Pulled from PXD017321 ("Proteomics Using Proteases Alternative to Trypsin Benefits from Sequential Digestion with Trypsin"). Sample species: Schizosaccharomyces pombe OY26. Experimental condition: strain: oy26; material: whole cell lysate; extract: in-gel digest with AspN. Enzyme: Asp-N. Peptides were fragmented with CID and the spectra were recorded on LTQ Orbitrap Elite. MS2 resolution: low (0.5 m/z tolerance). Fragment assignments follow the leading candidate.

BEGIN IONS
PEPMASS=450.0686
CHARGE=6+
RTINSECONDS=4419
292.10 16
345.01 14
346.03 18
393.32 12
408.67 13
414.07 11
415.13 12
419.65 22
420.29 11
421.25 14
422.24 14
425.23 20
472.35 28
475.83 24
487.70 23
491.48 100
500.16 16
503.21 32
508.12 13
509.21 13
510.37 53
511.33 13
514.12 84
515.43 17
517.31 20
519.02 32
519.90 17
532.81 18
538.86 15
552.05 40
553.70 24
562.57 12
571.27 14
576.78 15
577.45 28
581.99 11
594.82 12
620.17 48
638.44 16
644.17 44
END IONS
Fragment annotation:
y4: 510.37
y5 +K: 638.44
y13^3+: 514.12
b7^2+: 393.32
b16^3+: 620.17
y4 13C: 511.33
Top hit: DKGRLSKEEIDRMVAEAEKYKAE 90%
Calculated monoisotopic mass: 2694.3647 Da | Bond coverage: 5 of 22